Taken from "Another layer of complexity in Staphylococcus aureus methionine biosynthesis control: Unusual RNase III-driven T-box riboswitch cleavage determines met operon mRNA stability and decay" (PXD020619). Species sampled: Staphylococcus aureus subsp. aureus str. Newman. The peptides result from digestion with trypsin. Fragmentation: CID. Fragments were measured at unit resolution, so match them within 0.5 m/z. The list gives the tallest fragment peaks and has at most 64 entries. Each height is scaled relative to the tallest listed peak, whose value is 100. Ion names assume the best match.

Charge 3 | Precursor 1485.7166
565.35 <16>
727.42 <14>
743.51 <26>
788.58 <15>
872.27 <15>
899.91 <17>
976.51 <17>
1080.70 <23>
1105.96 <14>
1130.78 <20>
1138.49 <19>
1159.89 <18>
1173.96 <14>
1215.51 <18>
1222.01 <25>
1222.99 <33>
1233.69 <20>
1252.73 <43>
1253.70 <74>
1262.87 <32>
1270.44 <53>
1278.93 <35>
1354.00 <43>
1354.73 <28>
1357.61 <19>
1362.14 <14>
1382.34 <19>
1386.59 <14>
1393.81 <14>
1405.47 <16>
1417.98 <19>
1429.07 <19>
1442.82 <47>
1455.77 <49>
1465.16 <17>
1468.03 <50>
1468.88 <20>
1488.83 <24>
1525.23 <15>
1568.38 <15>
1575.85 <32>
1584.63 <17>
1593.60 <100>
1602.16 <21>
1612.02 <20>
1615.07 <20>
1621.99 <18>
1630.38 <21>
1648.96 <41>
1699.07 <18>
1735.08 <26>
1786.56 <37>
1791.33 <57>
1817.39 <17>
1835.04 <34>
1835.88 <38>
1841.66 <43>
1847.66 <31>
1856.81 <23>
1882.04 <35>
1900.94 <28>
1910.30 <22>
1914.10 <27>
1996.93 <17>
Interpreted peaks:
* 727.42 = y6-NH3
* 976.51 = b8-H2O
* 1080.70 = y19^2+
* 1105.96 = y29^3+
* 1222.01 = y22^2+ or y32-H2O^3+
* 1253.70 = y11
* 1278.93 = y23^2+
* 1354.73 = y12
* 1442.82 = y37^3+
* 1455.77 = y13
* 1593.60 = y28^2+
* 1602.16 = b27^2+
* 1630.38 = b28^2+
* 1648.96 = y29-H2O^2+
* 1835.04 = y16
* 1835.88 = y16 isotope
* 1841.66 = y32^2+
* 1856.81 = b32^2+
* 1900.94 = y33-H2O^2+
* 1910.30 = y33^2+
* 1996.93 = b16-NH3
Interpretation: ELK[Label:13C(6)15N(2)]EEHGYFEPQQFENPANPEVHELTTGPELLQQFEGK[Label:13C(6)15N(2)] (90%)
Chemical formula: C187[13C]12H292N46[15N]4O66
Calculated mass: 4454.1314 Da
Matched intensity: 41%
Bond coverage: 13 of 37
Residues the ladder does not order: L2-E5, G7-F9, P11-E15, N16-N19, P20-V22, H23-L25, P29-L32, Q33-K38